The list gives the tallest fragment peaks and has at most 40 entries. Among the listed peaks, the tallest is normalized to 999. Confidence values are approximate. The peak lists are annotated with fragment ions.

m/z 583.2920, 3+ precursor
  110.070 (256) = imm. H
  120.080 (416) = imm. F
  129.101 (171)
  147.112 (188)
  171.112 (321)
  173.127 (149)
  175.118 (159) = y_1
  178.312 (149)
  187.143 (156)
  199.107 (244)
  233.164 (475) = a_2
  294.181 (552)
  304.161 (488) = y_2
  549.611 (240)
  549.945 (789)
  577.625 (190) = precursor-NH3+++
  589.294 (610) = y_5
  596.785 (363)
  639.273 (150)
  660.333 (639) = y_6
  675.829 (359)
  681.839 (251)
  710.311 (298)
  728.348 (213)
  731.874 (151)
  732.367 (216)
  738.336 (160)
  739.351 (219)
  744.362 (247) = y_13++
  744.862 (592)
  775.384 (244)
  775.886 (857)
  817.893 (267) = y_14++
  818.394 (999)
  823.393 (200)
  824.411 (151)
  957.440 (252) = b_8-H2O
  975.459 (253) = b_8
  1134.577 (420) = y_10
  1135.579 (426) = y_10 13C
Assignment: LFESHPYTIAGIDER (99%)
Formula: C79H118N20O25
Theoretical neutral mass: 1746.8577 Da
Neutral mass: 1746.854 Da
Order not shown by the fragments: E3-H5, P6-T8, G11-D13

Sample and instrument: The study's record names Yarrowia lipolytica and Rhodotorula toruloides. Conditions of this sample: strain: IFO0880; material: cells; method: label-free data-dependent acquisition, Orbitrap Fusion Lumos. Protease used: trypsin. How were the ions fragmented? By HCD.